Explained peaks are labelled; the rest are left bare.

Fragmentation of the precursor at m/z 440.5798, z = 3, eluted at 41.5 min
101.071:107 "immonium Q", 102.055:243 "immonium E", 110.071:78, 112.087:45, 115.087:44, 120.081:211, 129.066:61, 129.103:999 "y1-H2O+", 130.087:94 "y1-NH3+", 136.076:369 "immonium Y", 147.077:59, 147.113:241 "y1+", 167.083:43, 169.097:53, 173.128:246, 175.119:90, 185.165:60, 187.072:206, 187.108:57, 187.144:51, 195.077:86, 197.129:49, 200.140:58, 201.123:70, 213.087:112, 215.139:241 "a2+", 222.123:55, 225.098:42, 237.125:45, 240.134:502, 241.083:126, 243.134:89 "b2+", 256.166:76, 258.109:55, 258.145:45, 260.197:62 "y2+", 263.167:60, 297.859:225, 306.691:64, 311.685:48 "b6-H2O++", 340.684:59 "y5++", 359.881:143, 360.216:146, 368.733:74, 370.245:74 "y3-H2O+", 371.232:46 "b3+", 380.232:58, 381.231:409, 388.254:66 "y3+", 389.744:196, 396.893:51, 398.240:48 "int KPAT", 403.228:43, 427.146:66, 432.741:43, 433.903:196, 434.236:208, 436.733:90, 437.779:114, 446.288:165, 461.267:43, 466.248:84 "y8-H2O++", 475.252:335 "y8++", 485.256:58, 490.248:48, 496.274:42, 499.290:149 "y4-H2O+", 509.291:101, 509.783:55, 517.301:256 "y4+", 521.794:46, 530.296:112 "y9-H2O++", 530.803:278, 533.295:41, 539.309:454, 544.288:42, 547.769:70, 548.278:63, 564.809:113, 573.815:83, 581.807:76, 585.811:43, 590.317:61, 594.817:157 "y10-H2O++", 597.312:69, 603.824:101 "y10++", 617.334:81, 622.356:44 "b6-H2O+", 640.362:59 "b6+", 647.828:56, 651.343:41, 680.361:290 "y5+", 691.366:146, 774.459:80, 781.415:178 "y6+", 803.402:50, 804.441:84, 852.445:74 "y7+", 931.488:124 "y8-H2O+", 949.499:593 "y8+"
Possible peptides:
  LEKPATYEQIK (confident, 99%)
Mods: none | Molecular formula: C60H98N14O19 | Calculated mass: 1318.7133 Da | Precursor mass error: +3.3 ppm | Cleavages seen: 10 of 10 | Observed mass: 1318.718 Da | Order not shown by the fragments: none

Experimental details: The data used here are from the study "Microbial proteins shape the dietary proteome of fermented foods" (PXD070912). The sample: material: tempeh; extract: SDS lysate, S-Trap tryptic peptides. The proteins had been digested by trypsin. The spectra come from Orbitrap Exploris 480, and fragmentation was by HCD.